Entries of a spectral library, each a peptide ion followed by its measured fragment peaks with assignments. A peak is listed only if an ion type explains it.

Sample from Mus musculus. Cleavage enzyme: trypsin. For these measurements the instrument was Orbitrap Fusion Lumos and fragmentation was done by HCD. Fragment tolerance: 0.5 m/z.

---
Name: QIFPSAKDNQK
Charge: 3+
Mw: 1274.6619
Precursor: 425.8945
Mz: [120.2, 129.1, 147.2, 214.3, 224.2, 389.3, 444.3, 486.3, 504.2, 614.4, 632.4, 703.4, 773.4, 790.5, 887.5]
ab: [32, 100, 36, 14, 15, 16, 35, 14, 15, 6, 8, 7, 7, 21, 8]
ann: ["F immonium", "y1-H2O", "y1", "a2", "b2-H2O", "y3 or b3", "y8^2 or b8^2", "b4", "y4", "y5-H2O", "y5", "y6", "y7-NH3", "y7", "y8 or b8"]
Confidence in the match: near certain

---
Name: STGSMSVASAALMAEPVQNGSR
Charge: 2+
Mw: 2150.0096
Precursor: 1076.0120
Mz: [175.1, 561.4, 757.4, 758.5, 886.5, 887.5, 957.5, 958.5, 1088.5, 1089.5, 1201.6, 1202.6, 1272.6, 1273.6, 1343.7, 1430.8, 1501.7]
ab: [37, 32, 96, 45, 55, 36, 100, 48, 84, 60, 67, 62, 80, 58, 36, 76, 57]
ann: ["y1", "y5", "y7", "y7 isotope", "y8", "y8 isotope", "y9", "y9 isotope", "y10", "y10 isotope", "y11", "y11 isotope", "y12", "y12 isotope", "y13", "y14", "y15"]
Confidence in the match: near certain